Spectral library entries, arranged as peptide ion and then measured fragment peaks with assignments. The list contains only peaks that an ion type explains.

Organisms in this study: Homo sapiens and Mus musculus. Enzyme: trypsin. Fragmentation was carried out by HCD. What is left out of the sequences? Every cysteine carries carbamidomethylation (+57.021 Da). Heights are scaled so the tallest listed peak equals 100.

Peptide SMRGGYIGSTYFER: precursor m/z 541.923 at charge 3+
    112.087	12 Imm-R-NH3
    120.081	50 Imm-F
    136.076	79 Imm-Y
    175.119	55 y1
    191.085	14 a2
    304.162	40 y2
    451.228	37 y3
    614.292	55 y4
    624.293	43 a6
    652.287	100 b6
    694.349	22 y12-H2O^2
    715.335	31 y5
    737.378	19 a7
    765.373	27 b7
    802.378	30 y6
    822.392	28 b8
    841.386	21 y7-H2O
    859.393	72 y7
Match probability: 99%

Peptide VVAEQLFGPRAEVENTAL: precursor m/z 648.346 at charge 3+
    120.081	67 Imm-F
    132.102	42 y1
    171.149	100 a2
    185.128	21 y2-H2O
    199.144	65 b2
    203.139	27 y2
    270.181	12 b3
    329.146	27 internal-AEQ
    442.228	10 internal-AEQL
    527.284	6 b5
    640.367	12 b6
    1297.691	10 b12
    1298.684	10 b12 iso1
    1525.790	11 b14
Match probability: 99%

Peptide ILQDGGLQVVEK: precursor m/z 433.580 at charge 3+
    129.102	72 y1-H2O
    130.086	47 y1-NH3
    147.113	100 y1
    171.149	24 internal-VV-CO
    199.145	23 internal-VV
    199.180	50 a2
    200.140	16 internal-QV-CO
    201.123	96 internal-VE-CO
    227.174	28 b2
    228.135	32 internal-QV
    229.118	20 internal-VE
    230.078	18 internal-DGG
    242.149	30 internal-LQ
    244.093	14 internal-QD
    258.145	68 y2-H2O
    276.156	75 y2
    292.675	31 y5-H2O^2
    343.160	45 internal-DGGL
    355.234	13 b3
    375.223	82 y3
    456.243	35 internal-QVVE
    474.291	98 y4
    556.310	22 a6
    584.307	52 b6
    585.324	77 y5-NH3
    602.353	51 y5
    680.356	23 b7-NH3
    697.387	14 b7
    944.500	14 y9
Match probability: 99%